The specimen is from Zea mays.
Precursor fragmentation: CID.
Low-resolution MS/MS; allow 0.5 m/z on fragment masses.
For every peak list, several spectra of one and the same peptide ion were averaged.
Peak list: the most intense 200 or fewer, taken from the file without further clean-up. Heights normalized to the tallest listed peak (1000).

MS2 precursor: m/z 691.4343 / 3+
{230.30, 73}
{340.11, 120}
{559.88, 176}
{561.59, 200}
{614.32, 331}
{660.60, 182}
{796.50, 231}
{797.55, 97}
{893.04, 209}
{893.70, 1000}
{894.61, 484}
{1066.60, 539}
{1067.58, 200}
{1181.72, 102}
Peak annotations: 796.50 y5, 893.70 y6 +P, 614.32 b4, 1066.60 b8, 797.55 y5 iso1, 894.61 y6 iso1, 1067.58 b8 iso1
Best candidate: [TMT6plex]-AAELLPELLPHVLAK[TMT6plex]
Probability correct: 90%
Other possibilities: none in contention
Modifications: a TMT 6/10/11-plex tag on the N-terminus and a TMT 6/10/11-plex tag on K15
Chemical formula: C92[13C]8H168N20[15N]2O24
Stretches of unproven order: A1-L4, L5-L8, H11-K15